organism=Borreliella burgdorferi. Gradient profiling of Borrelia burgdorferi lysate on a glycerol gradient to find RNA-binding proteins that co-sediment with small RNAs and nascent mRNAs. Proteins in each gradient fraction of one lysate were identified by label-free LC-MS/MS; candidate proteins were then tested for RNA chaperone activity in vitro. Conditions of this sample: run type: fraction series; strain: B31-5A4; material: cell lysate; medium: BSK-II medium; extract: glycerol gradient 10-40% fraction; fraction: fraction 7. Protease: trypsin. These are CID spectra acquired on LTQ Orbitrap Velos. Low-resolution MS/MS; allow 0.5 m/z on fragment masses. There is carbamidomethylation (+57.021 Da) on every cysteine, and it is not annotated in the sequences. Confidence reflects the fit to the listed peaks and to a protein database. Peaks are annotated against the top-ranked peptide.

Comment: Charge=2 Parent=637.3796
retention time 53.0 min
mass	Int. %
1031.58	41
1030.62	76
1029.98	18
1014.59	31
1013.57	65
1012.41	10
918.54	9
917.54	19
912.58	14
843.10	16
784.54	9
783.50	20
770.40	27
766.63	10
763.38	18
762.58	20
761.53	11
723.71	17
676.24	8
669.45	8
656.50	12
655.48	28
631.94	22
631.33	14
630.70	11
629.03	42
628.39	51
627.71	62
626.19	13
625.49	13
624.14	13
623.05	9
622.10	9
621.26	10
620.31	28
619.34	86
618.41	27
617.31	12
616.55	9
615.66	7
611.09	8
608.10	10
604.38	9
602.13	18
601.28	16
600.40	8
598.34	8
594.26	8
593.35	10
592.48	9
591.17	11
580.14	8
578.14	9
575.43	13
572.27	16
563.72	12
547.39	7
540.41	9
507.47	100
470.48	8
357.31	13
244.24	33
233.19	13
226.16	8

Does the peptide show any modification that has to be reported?
No, none to report.

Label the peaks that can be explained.
244.24 y2+ +PK, 357.31 y3+ +L, 470.48 y4+ +I, 598.34 y5+ +K, 655.48 y6+ +G, 783.50 y7+ +Q, 912.58 y8+ +E, 1013.57 y9+ +T, 507.47 y9++, 619.34 b5+, 917.54 b8+ +GKI, 1030.62 b9+ +L, 226.16 y2-H2O+, 601.28 b5-H2O+, 233.19 a2+, 628.39 precursor-H2O++, 620.31 b5+ M+1, 656.50 y6+ M+1, 784.54 y7+ M+1, 918.54 b8+ M+1, 1014.59 y9+ M+1, 1031.58 b9+ M+1

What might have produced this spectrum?
1. FITEQGKILPK [near certain, 99%]

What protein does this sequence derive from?
Small ribosomal subunit protein bS18 (rpsR, O51140), residues 55 to 65.

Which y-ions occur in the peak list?
y2, y3, y4, y5, y6, y7, y8 and y9.

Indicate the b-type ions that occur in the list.
b5, b8 and b9.